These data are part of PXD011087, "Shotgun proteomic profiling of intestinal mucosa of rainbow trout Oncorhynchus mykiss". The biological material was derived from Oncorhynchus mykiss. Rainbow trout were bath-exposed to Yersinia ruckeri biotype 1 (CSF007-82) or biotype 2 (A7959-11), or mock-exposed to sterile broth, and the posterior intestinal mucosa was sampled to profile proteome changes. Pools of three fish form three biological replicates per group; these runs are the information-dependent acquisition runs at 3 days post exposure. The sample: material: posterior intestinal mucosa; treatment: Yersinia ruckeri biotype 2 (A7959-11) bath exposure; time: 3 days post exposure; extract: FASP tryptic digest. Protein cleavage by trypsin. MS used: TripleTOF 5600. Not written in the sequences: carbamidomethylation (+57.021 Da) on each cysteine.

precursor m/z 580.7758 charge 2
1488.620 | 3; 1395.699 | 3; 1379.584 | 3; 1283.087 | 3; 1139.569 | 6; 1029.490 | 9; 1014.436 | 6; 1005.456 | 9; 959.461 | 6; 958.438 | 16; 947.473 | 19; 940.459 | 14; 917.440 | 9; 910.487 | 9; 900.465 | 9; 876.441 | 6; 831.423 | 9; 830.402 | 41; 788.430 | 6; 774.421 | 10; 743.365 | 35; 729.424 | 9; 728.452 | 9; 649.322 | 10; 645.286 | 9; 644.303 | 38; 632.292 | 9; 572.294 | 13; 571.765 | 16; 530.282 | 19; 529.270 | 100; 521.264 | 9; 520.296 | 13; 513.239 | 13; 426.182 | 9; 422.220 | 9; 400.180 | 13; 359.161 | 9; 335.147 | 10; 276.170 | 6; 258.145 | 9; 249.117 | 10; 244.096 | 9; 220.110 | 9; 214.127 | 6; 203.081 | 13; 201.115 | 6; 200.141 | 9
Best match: MAQSVDPEGAR (99%)
Modifications: none
Precursor error: +6.8 ppm
Cleavages seen: 6 of 10
Neutral mass: 1159.537 Da
Order not fixed by the main ion series: P7-R11
Explained peaks:
203.081	b2
529.270	y5
571.765	precursor-H2O^2
644.303	y6
743.365	y7
830.402	y8
940.459	y9-H2O
1029.490	y10